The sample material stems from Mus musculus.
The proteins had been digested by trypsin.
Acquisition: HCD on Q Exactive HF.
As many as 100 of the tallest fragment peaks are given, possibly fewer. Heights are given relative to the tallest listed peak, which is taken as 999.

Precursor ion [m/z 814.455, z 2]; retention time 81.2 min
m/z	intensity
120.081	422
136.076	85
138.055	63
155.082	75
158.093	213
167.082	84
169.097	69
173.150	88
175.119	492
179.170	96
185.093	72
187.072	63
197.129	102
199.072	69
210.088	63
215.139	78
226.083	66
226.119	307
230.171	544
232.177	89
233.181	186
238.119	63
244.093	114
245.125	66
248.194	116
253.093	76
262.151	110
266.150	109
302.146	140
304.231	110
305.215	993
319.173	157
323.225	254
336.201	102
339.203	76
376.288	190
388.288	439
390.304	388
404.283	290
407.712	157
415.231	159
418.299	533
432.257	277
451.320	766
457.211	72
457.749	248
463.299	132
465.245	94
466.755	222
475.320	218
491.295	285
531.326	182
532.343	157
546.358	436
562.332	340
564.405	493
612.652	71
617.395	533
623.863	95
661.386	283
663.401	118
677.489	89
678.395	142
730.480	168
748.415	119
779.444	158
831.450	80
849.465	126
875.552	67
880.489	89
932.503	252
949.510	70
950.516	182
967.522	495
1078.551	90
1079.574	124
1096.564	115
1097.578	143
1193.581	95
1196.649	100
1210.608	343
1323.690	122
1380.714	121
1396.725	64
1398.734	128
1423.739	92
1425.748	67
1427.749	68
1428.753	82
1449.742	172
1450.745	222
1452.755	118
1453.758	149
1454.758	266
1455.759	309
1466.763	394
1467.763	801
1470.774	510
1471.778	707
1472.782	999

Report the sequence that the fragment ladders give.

The neutral mass calculated from the precursor m/z 814.455 and charge 2+ is 1626.895 Da.

y series read C-terminus first; origin at water plus a proton (19.018):
y1 175.119: +156.101 = R
y2 262.151: +87.032 = S
y3 319.173: +57.022 = G
y4 432.257: +113.084 = L/I
y5 531.326: +99.069 = V
y6 678.395: +147.069 = F
y7 779.444: +101.049 = T
y8 880.489: +101.045 = T
y9 967.522: +87.033 = S
y10 1096.564: +129.042 = E
y11 1210.608: +114.044 = N
Last y ion to MH+: 417.29 = L/I with the terminal +304.21

b series, reading in from the N-terminus, initial value a proton (1.007):
b1 418.299: +417.292 = L/I with the terminal +304.21
b2 532.343: +114.044 = N
b3 661.386: +129.043 = E
b4 748.415: +87.029 = S
b5 849.465: +101.050 = T
b6 950.516: +101.051 = T
b7 1097.578: +147.062 = F
b8 1196.649: +99.071 = V

The match is [+304.2071]-LNESTTFVLGSR (calculated mass 1626.890 Da). Caveat: nothing in these steps tells L from I.

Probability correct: 99%
Fragment ions: tag ion (305.215); b1 (418.299); y9 (967.522); y1 (175.119); imm. F (120.081); a1 (390.304); y11 (1210.608); b3 (661.386); y4 (432.257); b6-H2O (932.503); y1-NH3 (158.093); b6 (950.516); y5 (531.326); y4-NH3 (415.231); y7 (779.444); b2 (532.343); y3 (319.173); b7 (1097.578); y6 (678.395); y3-NH3 (302.146); b5 (849.465); b7-H2O (1079.574); b4 (748.415); y10 (1096.564); y2 (262.151); b8 (1196.649); y11-NH3 (1193.581); y10-H2O (1078.551); y8 (880.489); b5-H2O (831.450); y9-H2O (949.510); y2-NH3 (245.125)